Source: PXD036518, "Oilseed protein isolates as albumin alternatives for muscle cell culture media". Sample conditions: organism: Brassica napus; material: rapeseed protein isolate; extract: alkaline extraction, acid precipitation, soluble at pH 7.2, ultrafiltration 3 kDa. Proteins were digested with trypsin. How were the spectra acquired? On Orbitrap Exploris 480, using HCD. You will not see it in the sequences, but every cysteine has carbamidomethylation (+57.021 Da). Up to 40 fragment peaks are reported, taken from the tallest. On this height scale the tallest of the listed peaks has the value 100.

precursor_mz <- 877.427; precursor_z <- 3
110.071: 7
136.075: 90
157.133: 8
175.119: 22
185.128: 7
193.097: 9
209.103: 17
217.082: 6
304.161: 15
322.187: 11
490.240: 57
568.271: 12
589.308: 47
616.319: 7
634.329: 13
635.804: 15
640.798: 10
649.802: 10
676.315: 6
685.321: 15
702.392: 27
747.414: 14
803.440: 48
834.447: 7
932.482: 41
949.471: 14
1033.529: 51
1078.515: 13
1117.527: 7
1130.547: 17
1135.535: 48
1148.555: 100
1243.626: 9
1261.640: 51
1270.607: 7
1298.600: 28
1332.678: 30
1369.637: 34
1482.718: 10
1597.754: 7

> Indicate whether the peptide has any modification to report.
No, there is none to report.

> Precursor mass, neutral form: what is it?
The expression (m/z − 1.00728) × 3 evaluates to 2629.259 Da.

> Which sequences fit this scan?
AHLGPGTLSDEGYALDTETLVWER - firm

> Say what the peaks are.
[(1148.555, "y9"), (136.075, "imm(Y)"), (490.240, "y3"), (1261.640, "y10"), (1033.529, "y8"), (803.440, "y6"), (1135.535, "b12"), (589.308, "y4"), (932.482, "y7"), (1369.637, "b14"), (1332.678, "y11"), (1298.600, "b13"), (702.392, "y5"), (175.119, "y1"), (209.103, "b2"), (1130.547, "y9-H2O"), (685.321, "b14++"), (304.161, "y2"), (747.414, "b8"), (949.471, "b10"), (1078.515, "b11"), (634.329, "b7"), (568.271, "b12++"), (322.187, "b3"), (1482.718, "b15"), (649.802, "b13++"), (640.798, "b13-H2O++"), (1243.626, "y10-H2O"), (157.133, "internal AL-CO"), (1117.527, "b12-H2O"), (110.071, "imm(H)"), (616.319, "b7-H2O"), (834.447, "b9"), (1270.607, "a13"), (185.128, "internal AL"), (1597.754, "b16"), (676.315, "b14-H2O++"), (217.082, "internal DT")]

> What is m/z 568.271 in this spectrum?
The peak at m/z 568.271 comes from b12++, that is, the first 12 residues (AHLGPGTLSDEG), charge 2+.

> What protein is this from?
Epithiospecifier protein (HID58_070677, A0ABQ7YZI3, Brassica napus), residues 341 to 364; it is shared, with other genes numbering 5.

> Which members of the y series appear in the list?
y1, y2, y3, y4, y5, y6, y7, y8, y9, y10 and y11.